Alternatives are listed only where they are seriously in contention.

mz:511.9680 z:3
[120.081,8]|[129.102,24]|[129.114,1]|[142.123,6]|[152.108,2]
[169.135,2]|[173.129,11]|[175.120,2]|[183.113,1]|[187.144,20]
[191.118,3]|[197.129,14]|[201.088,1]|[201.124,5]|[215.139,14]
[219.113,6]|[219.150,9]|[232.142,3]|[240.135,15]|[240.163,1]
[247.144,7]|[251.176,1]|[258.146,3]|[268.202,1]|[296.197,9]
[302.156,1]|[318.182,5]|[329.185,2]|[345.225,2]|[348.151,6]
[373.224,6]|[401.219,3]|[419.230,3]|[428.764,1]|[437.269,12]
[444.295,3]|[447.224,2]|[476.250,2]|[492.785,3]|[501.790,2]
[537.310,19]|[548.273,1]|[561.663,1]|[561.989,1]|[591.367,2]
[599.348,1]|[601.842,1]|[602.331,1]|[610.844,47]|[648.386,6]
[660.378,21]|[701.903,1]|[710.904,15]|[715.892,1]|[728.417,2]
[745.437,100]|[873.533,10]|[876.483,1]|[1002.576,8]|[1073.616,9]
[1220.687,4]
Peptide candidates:
#1 ITVFAEKPGFVIGR	0.99
Calculated mass: 1532.8715 Da | Matched intensity: 89% | Bond coverage: 13 of 13 | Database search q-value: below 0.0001 | Organism: Methanococcus maripaludis
Assigned peaks: 120.081 is imm. F; 129.114 is imm. R; 173.129 is int TV-CO; 175.120 is y1; 183.113 is int TV-H2O; 187.144 is a2; 191.118 is int FA-CO; 197.129 is b2-H2O; 201.088 is int AE; 201.124 is int TV; 215.139 is b2; 219.113 is int FA; 219.150 is int VF-CO; 232.142 is y2; 240.135 is int EK-H2O; 247.144 is int VF; 258.146 is int EK; 296.197 is b3-H2O; 318.182 is int VFA; 329.185 is int AEK; 345.225 is y3; 373.224 is y7 2+; 401.219 is int PGFV; 419.230 is int TVFA; 437.269 is y8 2+; 444.295 is y4; 447.224 is int VFAE; 476.250 is int FAEK; 492.785 is y9-H2O 2+; 501.790 is y9 2+; 537.310 is y10 2+; 591.367 is y5; 601.842 is y11-H2O 2+; 602.331 is y11-NH3 2+; 610.844 is y11 2+; 648.386 is y6; 660.378 is y12 2+; 701.903 is y13-H2O 2+; 710.904 is y13 2+; 728.417 is y7-NH3; 745.437 is y7; 873.533 is y8; 1002.576 is y9; 1073.616 is y10; 1220.687 is y11

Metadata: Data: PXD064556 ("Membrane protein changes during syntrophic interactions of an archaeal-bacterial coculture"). Species in the dataset: Nitratidesulfovibrio vulgaris str. Hildenborough and Methanococcus maripaludis S2. Sample details: treatment: monoculture; material: whole cells; medium: CCMA medium, anaerobic, 37 °C; time: stationary phase. Protein digestion was performed with trypsin. The spectra come from Orbitrap Exploris 480, and fragmentation was by HCD.